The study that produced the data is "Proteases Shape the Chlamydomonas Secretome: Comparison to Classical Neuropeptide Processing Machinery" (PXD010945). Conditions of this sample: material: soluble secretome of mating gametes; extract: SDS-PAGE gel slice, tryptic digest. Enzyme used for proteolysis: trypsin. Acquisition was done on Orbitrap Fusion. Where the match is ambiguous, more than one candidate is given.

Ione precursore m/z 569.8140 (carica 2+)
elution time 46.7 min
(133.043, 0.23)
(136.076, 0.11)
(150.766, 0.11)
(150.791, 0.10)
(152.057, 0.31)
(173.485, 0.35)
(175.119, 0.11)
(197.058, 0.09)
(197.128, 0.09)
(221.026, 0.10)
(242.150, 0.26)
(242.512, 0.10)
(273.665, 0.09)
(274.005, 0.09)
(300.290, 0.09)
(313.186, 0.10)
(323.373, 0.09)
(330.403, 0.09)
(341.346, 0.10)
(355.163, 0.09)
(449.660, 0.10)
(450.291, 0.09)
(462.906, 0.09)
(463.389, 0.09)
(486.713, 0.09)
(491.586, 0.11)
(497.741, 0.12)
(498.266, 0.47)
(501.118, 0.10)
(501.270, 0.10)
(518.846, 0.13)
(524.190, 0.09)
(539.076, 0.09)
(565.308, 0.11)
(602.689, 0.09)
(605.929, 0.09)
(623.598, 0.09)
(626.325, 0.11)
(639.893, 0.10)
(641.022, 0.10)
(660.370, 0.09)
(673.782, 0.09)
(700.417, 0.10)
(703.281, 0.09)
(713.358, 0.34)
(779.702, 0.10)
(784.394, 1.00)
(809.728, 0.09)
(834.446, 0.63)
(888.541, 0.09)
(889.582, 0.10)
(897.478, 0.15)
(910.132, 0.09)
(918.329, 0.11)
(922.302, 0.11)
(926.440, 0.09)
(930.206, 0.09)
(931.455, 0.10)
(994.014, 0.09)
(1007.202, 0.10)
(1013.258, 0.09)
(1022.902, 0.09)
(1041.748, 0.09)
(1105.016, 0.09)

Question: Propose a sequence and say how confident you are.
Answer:
1. AGLIASQPPER | 99%

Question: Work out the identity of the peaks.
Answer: y_1 = 175.119; y_4 = 498.266; y_5 = 626.325; y_6 = 713.358; y_7 = 784.394; y_8 = 897.478; b_3 = 242.150

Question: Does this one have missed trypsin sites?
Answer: None present.

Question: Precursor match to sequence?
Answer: With a calculated m/z of 569.8144, the error comes to -0.7 ppm.

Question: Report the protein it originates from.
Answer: Exportin-T (CHLRE_02g141506v5, A0A2K3E484), residues 306 to 316.

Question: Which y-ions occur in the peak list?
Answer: y1, y4, y5, y6, y7 and y8.